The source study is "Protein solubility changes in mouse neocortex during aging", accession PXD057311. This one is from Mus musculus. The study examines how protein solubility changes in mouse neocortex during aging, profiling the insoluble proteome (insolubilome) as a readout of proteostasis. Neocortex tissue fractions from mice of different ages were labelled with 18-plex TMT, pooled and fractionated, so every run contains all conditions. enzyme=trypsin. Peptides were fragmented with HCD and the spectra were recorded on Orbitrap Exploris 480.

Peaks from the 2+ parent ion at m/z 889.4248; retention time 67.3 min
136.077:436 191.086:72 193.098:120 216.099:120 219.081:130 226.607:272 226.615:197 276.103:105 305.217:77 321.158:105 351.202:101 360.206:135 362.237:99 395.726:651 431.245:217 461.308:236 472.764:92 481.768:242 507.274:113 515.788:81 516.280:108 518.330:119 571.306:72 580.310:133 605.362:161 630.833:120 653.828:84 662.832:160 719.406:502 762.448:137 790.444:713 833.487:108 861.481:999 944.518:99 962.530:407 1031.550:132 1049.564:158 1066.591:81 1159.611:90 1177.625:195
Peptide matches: {"[TMTpro]-GVGSNAATSQM[Oxidation]AGGYS": "99%"}
Chemical formula: C66[13C]7H117N19[15N]2O28S; Calculated mass: 1776.8273 Da; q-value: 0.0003; Neutral mass: 1776.835 Da
Identified fragments: 362.24 (b1), 461.31 (b2), 518.33 (b3), 605.36 (b4), 719.41 (b5), 790.44 (b6), 861.48 (b7), 962.53 (b8), 1049.56 (b9), 1177.63 (b10), 944.52 (b8-H2O), 1031.55 (b9-H2O), 1159.61 (b10-H2O), 762.45 (a6), 833.49 (a7), 191.09 (int. M[Oxidation]A-CO), 216.10 (int. SQ), 219.08 (int. M[Oxidation]A), 276.10 (int. QM[Oxidation]), 136.08 (imm(Y)), 305.22 (whole tag)